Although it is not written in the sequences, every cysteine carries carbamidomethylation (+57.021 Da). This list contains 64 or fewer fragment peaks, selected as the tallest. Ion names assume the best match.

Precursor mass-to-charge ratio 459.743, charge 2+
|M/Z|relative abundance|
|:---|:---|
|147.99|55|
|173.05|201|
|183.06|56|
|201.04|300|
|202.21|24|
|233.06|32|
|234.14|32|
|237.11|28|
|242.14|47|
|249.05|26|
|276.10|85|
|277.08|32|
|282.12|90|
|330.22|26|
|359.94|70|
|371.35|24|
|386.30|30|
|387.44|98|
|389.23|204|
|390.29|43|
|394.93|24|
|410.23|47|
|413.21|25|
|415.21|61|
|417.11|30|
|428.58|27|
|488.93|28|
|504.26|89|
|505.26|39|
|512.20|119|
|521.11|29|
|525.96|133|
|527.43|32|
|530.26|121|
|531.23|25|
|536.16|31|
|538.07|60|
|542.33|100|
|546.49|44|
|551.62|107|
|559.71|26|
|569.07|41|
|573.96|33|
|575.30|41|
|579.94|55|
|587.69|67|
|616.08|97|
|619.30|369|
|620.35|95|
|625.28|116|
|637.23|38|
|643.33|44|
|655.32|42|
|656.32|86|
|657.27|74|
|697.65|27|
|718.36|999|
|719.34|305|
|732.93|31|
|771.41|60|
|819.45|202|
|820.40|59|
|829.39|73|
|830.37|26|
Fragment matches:
147.99  y1
276.10  y2
389.23  y3
504.26  y4
619.30  y5
718.36  y6
819.45  y7
410.23  y7 2+
201.04  b2
415.21  b4
530.26  b5
643.33  b6
771.41  b7
183.06  b2-H2O
282.12  b3-H2O
512.20  b5-H2O
625.28  b6-H2O
173.05  a2
390.29  y3 iso1
505.26  y4 iso1
531.23  b5 iso1
620.35  y5 iso1
719.34  y6 iso1
820.40  y7 iso1
Peptide matches: {"VTVDDIKE": "99%"}
Mods: none
Chemical formula: C39H67N9O16
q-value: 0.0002
Protein match: Uncharacterized oxidoreductase C215.11c (SPBC215.11c, O94315)
Residues: 169-176

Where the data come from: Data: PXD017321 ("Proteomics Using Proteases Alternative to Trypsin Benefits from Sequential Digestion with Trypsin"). Organism: Schizosaccharomyces pombe OY26. Conditions of this sample: strain: oy26; material: whole cell lysate; extract: in-gel digest with GluC. Protein digestion was performed with Glu-C. The spectra come from LTQ Orbitrap Elite, and fragmentation was by CID. MS2 resolution: low (0.5 m/z tolerance).